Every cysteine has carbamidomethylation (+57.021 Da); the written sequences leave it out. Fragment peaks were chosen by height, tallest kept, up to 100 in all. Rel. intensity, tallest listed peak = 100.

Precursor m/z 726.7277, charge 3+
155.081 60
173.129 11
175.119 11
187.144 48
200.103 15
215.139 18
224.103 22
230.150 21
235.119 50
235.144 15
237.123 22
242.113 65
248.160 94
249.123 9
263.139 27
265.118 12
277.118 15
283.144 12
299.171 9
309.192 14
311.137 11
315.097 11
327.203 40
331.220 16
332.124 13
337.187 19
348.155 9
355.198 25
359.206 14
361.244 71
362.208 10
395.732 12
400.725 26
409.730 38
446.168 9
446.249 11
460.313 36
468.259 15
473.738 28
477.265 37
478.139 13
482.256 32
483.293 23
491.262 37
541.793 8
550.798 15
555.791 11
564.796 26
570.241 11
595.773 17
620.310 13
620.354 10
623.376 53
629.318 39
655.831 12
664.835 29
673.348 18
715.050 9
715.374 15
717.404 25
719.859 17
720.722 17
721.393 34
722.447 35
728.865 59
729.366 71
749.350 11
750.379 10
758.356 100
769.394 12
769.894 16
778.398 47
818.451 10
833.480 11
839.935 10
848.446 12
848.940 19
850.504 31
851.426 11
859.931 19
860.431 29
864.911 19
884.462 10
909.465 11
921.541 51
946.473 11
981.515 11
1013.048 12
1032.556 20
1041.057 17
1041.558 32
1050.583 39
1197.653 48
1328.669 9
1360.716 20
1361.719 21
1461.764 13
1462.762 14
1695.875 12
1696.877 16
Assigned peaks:
- y(2)+, 248.160
- y(3)+, 361.244
- y(4)+, 460.313
- y(5)+, 623.376
- y(6)+, 722.447
- y(7)+, 850.504
- y(8)+, 921.541
- y(9)+, 1050.583
- y(10)+, 1197.653
- y(11)+, 1360.716
- y(12)+, 1461.764
- y(14)+, 1695.875
- y(14)++, 848.446
- y(18)++, 1041.057
- b(2)+, 155.081
- b(3)+, 242.113
- b(4)+, 355.198
- b(5)+, 483.293
- b(7)+, 717.404
- b(7)++, 359.206
- b(8)+, 818.451
- b(8)++, 409.730
- b(9)+, 981.515
- b(9)++, 491.262
- b(10)++, 564.796
- b(11)++, 629.318
- b(12)+, 1328.669
- b(12)++, 664.835
- b(13)++, 728.865
- b(14)++, 778.398
- b(15)++, 859.931
- b(16)++, 909.465
- y(2)-H2O+, 230.150
- y(7)-NH3+, 833.480
- y(14)-NH3++, 839.935
- b(3)-H2O+, 224.103
- b(4)-H2O+, 337.187
- b(8)-H2O++, 400.725
- b(9)-H2O++, 482.256
- b(10)-H2O++, 555.791
- b(11)-H2O++, 620.310
- b(12)-H2O++, 655.831
- b(13)-H2O++, 719.859
- b(14)-H2O++, 769.394
- b(15)-NH3++, 851.426
- a(4)+, 327.203
- parent-H2O+++, 720.722
- internal LT-CO, 187.144
- internal AQ, 200.103
- internal LT, 215.139
- internal PH, 235.119
- internal VY-CO, 235.144
- internal TY-CO, 237.123
- internal FE-CO, 249.123
- internal VY, 263.139
- internal TY, 265.118
- internal FE, 277.118
- internal YF-CO, 283.144
- internal AQV, 299.171
- internal YF, 311.137
- internal FEA, 348.155
- internal VYV, 362.208
- b(13)++ isotope, 729.366
- b(14)-H2O++ isotope, 769.894
- y(14)++ isotope, 848.940
- b(15)++ isotope, 860.431
- y(18)++ isotope, 1041.558
- y(11)+ isotope, 1361.719
- y(12)+ isotope, 1462.762
- y(14)+ isotope, 1696.877
Proposed peptide: PGSIKPHTYFEAQVYVLTK, near certain
Calculated mass: 2177.1521 Da
Error: +4.2 ppm
Matched intensity: 78%
Cleavages seen: 16 of 18
Protein match: Elongation factor Tu (tuf, A3DJ00)
Order not fixed by the main ion series: P6-H7, T18-K19

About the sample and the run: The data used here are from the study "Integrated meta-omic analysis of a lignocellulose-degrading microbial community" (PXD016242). Sample conditions: organism: SEM1b microbial consortium (Ruminiclostridium thermocellum, Coprothermobacter proteolyticus, Methanothermobacter thermautotrophicus and others); material: cells from culture; medium: spruce cellulose medium; time: 23 h. The digestion used trypsin. The instrument in this experiment was Q Exactive; ions were fragmented by HCD.